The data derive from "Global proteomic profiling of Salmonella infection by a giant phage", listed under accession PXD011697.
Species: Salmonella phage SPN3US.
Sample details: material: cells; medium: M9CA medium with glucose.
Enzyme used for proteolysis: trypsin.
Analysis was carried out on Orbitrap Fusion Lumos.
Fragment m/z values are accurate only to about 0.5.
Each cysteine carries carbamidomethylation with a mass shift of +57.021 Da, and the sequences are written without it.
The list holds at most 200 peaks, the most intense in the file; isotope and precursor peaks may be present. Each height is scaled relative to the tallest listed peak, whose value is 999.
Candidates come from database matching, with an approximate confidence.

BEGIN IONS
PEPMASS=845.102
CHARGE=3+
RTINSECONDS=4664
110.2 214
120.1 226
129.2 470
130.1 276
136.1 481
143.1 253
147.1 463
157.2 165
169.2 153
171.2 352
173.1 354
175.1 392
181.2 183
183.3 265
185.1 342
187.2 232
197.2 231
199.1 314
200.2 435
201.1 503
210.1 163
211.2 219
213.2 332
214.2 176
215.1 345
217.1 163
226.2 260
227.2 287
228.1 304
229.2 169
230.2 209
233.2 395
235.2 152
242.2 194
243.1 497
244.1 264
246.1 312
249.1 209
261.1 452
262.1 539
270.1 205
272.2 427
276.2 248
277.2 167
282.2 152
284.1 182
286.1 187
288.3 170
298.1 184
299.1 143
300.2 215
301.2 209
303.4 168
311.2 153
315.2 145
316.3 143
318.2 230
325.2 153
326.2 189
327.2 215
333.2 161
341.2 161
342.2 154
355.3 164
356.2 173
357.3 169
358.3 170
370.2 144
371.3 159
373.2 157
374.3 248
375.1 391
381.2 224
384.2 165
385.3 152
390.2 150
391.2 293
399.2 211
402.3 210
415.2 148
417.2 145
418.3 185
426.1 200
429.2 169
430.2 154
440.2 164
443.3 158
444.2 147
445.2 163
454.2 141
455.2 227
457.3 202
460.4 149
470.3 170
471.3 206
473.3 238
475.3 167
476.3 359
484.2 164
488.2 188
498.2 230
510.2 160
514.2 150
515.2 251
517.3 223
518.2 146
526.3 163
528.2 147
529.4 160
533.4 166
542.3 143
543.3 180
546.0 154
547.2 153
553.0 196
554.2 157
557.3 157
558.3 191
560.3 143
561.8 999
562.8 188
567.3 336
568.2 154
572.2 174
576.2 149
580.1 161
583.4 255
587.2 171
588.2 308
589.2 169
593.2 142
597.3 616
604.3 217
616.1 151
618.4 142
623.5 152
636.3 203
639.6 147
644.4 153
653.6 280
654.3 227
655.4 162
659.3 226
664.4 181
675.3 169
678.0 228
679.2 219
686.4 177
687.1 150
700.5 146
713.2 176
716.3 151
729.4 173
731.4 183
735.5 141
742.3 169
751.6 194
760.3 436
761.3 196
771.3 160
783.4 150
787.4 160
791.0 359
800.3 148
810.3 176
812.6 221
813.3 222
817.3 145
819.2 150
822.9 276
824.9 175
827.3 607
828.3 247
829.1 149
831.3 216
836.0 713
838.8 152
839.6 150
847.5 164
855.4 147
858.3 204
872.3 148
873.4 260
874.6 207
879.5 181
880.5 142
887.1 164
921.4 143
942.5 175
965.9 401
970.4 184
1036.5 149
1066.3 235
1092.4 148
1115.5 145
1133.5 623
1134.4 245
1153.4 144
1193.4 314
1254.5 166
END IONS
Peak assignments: y1 = 147.1, y4 = 402.3, y5 = 473.3, y6 = 588.2, y7 = 659.3, y8 = 760.3, y9 = 873.4, y10 = 1036.5, y11 = 1133.5, y11 2+ = 567.3, b2 = 243.1, b3 = 356.2, b4 = 443.3, b7 = 729.4, b13 2+ = 700.5, b16 2+ = 887.1, b23 2+ = 1193.4, a2 = 215.1, immonium Y = 136.1, y8 isotope = 761.3, y11 isotope = 1134.4
Ranking: {"IELSSAQQTDVNLPYITADATGPK via the M+1 peak": 0.90}
PTMs: none
Theoretical neutral mass: 2531.2755 Da
Bonds covered: 13 of 23
Neutral mass: 2532.284 Da (M+1 peak)
Order not fixed by the main ion series: I1-E2, S5-Q7, Q8-L13, T21-P23